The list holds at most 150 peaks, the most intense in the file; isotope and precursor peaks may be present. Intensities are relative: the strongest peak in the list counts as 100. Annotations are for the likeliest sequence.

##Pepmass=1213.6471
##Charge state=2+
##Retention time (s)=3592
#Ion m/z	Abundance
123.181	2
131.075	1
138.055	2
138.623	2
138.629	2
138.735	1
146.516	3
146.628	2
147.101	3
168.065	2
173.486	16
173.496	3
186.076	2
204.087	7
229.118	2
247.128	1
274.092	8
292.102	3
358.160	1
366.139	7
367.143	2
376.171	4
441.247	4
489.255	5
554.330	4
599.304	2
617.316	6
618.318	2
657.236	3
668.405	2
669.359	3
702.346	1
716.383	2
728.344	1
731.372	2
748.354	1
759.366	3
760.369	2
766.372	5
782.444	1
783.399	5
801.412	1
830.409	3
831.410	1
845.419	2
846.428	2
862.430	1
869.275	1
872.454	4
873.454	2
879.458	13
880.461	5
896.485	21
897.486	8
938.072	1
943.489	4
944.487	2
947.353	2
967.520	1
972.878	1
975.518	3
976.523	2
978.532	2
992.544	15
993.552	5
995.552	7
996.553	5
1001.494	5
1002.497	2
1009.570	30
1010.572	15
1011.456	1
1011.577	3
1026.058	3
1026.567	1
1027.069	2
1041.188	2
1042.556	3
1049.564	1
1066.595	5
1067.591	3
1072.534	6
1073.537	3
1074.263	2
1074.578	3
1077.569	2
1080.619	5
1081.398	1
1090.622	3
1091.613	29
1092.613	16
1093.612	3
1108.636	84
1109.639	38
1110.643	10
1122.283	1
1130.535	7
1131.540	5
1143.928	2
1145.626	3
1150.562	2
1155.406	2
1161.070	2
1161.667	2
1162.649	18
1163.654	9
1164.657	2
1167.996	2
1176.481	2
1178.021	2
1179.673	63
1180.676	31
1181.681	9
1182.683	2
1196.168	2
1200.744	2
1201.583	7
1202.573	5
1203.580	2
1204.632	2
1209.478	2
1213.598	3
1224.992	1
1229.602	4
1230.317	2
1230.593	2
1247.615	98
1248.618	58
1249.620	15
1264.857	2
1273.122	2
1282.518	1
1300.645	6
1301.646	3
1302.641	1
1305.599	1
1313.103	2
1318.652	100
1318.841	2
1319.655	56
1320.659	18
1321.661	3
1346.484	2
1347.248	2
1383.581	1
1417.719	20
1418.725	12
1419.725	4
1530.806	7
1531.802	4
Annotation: 247.128: y2 +EV; 376.171: y3 +E; 489.255: y4 +I; 617.316: y5 +Q; 716.383: y6 +V; 845.419: y7 +E; 1150.562: y10 +GTF; 1247.615: y11 +P; 1318.652: y12 +A; 1417.719: y13 +V; 1530.806: y14 +I; 441.247: b4; 554.330: b5 +I; 669.359: b6 +D; 783.399: b7 +N; 896.485: b8 +L; 1009.570: b9 +I; 1108.636: b10 +V; 1179.673: b11 +A; 229.118: y2-H2O; 358.160: y3-H2O; 599.304: y5-H2O; 1229.602: y11-H2O; 1300.645: y12-H2O; 766.372: b7-NH3; 879.458: b8-NH3; 992.544: b9-NH3; 1090.622: b10-H2O; 1091.613: b10-NH3; 1161.667: b11-H2O; 1162.649: b11-NH3; 1204.632: prec-H2O 2+; 618.318: y5 M+1; 846.428: y7 M+1; 880.461: b8-NH3 M+1; 897.486: b8 M+1; 993.552: b9-NH3 M+1; 1010.572: b9 M+1; 1011.577: b9 M+2; 1092.613: b10-NH3 M+1; 1093.612: b10-NH3 M+2; 1109.639: b10 M+1; 1110.643: b10 M+2; 1163.654: b11-NH3 M+1; 1164.657: b11-NH3 M+2; 1180.676: b11 M+1; 1181.681: b11 M+2; 1182.683: b11 M+3; 1248.618: y11 M+1; 1249.620: y11 M+2; 1301.646: y12-H2O M+1; 1302.641: y12-H2O M+2; 1319.655: y12 M+1; 1320.659: y12 M+2; 1321.661: y12 M+3; 1418.725: y13 M+1; 1419.725: y13 M+2; 1531.802: y14 M+1
Putative peptide: INNVIDNLIVAPGTFEVQIEEV - 0.99
Modifications: none
Formula: C109H176N26O36
Calculated monoisotopic mass: 2425.2741 Da
Error: +2.3 ppm
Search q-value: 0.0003
From protein: Interleukin enhancer-binding factor 2 (ILF2, Q12905)
Position in protein: 81-102
Termini: one end was not made by the enzyme
Order taken from the database: I1-V4, G13-F15, E21-V22

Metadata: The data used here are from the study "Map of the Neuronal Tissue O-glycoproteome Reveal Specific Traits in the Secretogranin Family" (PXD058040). Organism of origin: Homo sapiens. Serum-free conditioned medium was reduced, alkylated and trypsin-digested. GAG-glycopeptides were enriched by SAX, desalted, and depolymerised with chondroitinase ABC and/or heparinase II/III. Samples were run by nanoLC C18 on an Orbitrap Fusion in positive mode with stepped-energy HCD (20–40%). Sample conditions: strain: SH-SY5Y; material: conditioned culture medium (secretome); genotype: wild type; medium: serum-free RPMI. Digestion protease: trypsin. Acquisition details: instrument Orbitrap Fusion, fragmentation HCD.